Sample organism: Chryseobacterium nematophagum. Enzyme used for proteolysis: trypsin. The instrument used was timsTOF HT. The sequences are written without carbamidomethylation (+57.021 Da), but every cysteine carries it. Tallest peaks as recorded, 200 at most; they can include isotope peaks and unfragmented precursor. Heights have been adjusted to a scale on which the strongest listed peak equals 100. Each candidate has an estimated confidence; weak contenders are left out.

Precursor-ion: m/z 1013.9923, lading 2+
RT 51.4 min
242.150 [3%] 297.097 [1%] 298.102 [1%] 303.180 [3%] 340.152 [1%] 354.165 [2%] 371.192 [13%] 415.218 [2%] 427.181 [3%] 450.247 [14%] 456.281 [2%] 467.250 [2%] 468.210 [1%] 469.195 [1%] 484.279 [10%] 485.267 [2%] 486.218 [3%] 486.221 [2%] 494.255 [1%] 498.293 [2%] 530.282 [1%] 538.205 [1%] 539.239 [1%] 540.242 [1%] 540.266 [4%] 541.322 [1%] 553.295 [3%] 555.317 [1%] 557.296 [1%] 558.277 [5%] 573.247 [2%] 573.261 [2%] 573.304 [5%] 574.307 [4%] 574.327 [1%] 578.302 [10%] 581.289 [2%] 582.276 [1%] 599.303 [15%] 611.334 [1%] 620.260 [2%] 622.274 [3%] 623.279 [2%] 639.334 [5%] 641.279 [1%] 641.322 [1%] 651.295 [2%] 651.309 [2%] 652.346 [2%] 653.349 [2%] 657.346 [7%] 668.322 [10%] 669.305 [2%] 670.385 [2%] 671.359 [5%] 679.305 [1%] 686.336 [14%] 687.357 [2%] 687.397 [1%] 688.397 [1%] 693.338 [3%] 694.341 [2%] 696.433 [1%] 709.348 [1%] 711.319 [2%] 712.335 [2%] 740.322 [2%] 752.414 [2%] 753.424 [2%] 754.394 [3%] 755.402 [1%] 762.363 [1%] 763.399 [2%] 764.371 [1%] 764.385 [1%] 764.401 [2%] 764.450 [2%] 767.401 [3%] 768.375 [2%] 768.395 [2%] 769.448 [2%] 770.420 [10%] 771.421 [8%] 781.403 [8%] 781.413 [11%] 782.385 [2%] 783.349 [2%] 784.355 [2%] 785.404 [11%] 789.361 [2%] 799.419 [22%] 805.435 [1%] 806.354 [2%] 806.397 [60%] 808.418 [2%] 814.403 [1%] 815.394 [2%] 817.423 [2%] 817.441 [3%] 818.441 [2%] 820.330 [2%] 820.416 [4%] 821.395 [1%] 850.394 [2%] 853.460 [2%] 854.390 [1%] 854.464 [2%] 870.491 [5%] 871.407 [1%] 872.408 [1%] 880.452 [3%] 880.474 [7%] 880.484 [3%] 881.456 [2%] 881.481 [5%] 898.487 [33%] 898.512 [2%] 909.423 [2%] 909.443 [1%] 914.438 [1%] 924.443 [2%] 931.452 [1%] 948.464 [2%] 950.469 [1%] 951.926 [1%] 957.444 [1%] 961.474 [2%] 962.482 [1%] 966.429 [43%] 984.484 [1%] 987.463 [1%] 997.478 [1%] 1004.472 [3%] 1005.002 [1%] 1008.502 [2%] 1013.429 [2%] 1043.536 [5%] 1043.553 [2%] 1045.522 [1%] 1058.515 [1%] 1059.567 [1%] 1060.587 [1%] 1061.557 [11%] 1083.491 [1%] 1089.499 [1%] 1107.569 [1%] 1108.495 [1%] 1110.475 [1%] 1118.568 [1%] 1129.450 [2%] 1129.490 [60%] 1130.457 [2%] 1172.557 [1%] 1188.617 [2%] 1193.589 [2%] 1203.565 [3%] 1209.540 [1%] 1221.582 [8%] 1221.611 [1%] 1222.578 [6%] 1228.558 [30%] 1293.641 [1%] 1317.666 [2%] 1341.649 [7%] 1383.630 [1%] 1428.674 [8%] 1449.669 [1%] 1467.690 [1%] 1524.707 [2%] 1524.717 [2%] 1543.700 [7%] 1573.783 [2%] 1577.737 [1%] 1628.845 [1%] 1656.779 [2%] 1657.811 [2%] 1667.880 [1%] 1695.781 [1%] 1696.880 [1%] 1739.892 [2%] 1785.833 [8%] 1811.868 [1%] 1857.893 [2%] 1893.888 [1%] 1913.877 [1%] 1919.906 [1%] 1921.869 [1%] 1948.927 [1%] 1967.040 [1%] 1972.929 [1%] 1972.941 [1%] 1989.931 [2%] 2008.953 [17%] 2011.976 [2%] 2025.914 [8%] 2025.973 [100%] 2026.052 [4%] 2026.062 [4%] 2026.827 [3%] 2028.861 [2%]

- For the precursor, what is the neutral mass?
  That works out to 2025.970 Da: (m/z − 1.00728) × 2.

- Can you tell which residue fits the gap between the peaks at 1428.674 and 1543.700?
  Observed 115.026, residue mass 115.027, matched to aspartate (D).

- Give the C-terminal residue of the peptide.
  Arginine (R)

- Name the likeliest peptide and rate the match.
  1. LQELDSLVYCPMQFQR (near certain, 99%)

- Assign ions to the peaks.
  242.150 is b2 | 303.180 is y2 | 354.165 is b3-NH3 | 371.192 is b3 | 415.218 is DSLV internal | 450.247 is y3 | 456.281 is a4 | 467.250 is b4-NH3 | 484.279 is b4 | 486.218 is QELD internal | 578.302 is y4 | 581.289 is b5-H2O | 582.276 is b5-NH3 | 599.303 is b5 | 668.322 is b6-H2O | 669.305 is b6-NH3 | 686.336 is b6 | 709.348 is y5 | 771.421 is a7 | 781.413 is b7-H2O | 782.385 is b7-NH3 | 799.419 is b7 | 806.397 is y6 | 870.491 is a8 | 880.474 is b8-H2O | 881.481 is b8-H2O isotope | 898.487 is b8 | 957.444 is y15++ | 966.429 is y7 | 1043.536 is b9-H2O | 1061.557 is b9 | 1129.490 is y8 | 1193.589 is a10 | 1203.565 is b10-H2O | 1221.582 is b10 | 1222.578 is b10 isotope | 1228.558 is y9 | 1341.649 is y10 | 1428.674 is y11 | 1449.669 is b12 | 1543.700 is y12 | 1577.737 is b13 | 1656.779 is y13 | 1785.833 is y14 | 1913.877 is y15